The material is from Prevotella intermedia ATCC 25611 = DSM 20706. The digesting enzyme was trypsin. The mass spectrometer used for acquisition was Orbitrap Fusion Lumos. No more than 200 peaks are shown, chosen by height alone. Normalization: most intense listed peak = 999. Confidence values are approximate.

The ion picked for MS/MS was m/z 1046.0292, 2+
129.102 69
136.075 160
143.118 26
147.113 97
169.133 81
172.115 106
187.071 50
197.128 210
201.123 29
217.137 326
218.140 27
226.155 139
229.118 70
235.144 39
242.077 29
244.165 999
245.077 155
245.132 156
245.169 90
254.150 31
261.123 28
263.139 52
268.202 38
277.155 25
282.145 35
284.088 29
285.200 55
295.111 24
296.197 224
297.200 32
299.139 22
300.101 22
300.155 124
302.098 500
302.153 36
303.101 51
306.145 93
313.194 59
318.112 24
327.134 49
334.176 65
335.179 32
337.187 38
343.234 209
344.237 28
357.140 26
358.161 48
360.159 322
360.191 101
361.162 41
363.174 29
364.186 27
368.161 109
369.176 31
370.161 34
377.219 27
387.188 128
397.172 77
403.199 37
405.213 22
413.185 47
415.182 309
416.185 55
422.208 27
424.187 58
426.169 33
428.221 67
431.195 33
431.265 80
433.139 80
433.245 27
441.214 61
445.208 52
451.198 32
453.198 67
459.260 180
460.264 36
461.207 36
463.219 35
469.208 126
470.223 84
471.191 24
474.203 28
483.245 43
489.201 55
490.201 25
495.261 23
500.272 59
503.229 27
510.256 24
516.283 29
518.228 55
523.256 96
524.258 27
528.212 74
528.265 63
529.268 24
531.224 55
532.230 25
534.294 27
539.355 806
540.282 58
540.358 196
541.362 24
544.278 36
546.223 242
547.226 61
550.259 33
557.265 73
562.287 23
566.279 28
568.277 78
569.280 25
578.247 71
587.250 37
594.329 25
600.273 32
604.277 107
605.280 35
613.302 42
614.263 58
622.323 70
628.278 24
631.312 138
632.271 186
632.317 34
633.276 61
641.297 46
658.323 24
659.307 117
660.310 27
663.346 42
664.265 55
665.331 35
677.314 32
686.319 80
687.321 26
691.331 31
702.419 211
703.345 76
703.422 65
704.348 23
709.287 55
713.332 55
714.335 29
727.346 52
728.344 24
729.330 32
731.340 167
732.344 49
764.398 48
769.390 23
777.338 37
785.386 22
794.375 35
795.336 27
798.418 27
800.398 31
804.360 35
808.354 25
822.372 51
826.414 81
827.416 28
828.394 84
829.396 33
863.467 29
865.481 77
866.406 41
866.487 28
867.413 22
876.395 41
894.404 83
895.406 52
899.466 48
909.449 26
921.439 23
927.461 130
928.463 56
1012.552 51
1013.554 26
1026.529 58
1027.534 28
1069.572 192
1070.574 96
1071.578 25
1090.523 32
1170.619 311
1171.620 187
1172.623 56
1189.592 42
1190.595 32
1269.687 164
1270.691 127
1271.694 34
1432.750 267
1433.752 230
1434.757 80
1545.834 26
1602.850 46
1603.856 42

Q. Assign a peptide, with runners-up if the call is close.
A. MLDEGIYVTGFYYPVVPK (confidence 99%)

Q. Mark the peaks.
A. 129.102 is y1-H2O, 136.075 is imm(Y), 147.113 is y1, 169.133 is int(PV-CO), 187.071 is int(EG), 197.128 is int(PV), 201.123 is int(VT), 217.137 is a2, 218.140 is a2 isotope, 226.155 is y2-H2O, 229.118 is int(LD), 235.144 is int(YV-CO), 244.165 is y2, 245.077 is int(DE), 245.132 is b2, 245.169 is y2 isotope, 261.123 is int(YP), 263.139 is int(YV), 277.155 is int(IY), 282.145 is int(EGI-H2O), 284.088 is int(DEG-H2O), 296.197 is int(PVV), 297.200 is int(PVV) isotope, 299.139 is int(YY-CO), 300.155 is int(EGI), 302.098 is int(DEG), 303.101 is int(DEG) isotope, 306.145 is int(TGF), 327.134 is int(YY), 334.176 is int(GIY), 335.179 is int(GIY) isotope, 343.234 is y3, 344.237 is y3 isotope, 358.161 is int(LDE), 360.159 is b3, 360.191 is int(YPV), 361.162 is b3 isotope, 364.186 is int(YVT), 368.161 is int(GFY), 405.213 is int(VTGF), 415.182 is int(LDEG), 416.185 is int(LDEG) isotope, 424.187 is int(YYP), 433.245 is int(GIYV), 459.260 is int(YPVV), 460.264 is int(YPVV) isotope, 461.207 is a4, 463.219 is int(EGIY), 469.208 is int(TGFY), 471.191 is b4-H2O, 474.203 is int(FYY), 489.201 is b4, 490.201 is b4 isotope, 518.228 is a5, 523.256 is int(YYPV), 524.258 is int(YYPV) isotope, 528.212 is b5-H2O, 531.224 is int(GFYY), 532.230 is int(GFYY) isotope, 539.355 is y5, 540.358 is y5 isotope, 541.362 is y5 2nd isotope, 546.223 is b5, 547.226 is b5 isotope, 631.312 is a6, 632.317 is a6 isotope, 641.297 is b6-H2O, 659.307 is b6, 660.310 is b6 isotope, 702.419 is y6, 703.422 is y6 isotope, 794.375 is a7, 804.360 is b7-H2O, 822.372 is b7, 865.481 is y7, 866.487 is y7 isotope, 921.439 is b8, 1012.552 is y8, 1013.554 is y8 isotope, 1069.572 is y9, 1070.574 is y9 isotope, 1071.578 is y9 2nd isotope, 1170.619 is y10, 1171.620 is y10 isotope, 1172.623 is y10 2nd isotope, 1269.687 is y11, 1270.691 is y11 isotope, 1271.694 is y11 2nd isotope, 1432.750 is y12, 1433.752 is y12 isotope, 1434.757 is y12 2nd isotope, 1545.834 is y13, 1602.850 is y14, 1603.856 is y14 isotope

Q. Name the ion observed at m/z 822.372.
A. Identity of m/z 822.372: b7 - the first 7 residues (MLDEGIY), charge 1+.

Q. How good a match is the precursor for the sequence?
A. Calculated m/z: 1046.0290; error: +0.2 ppm.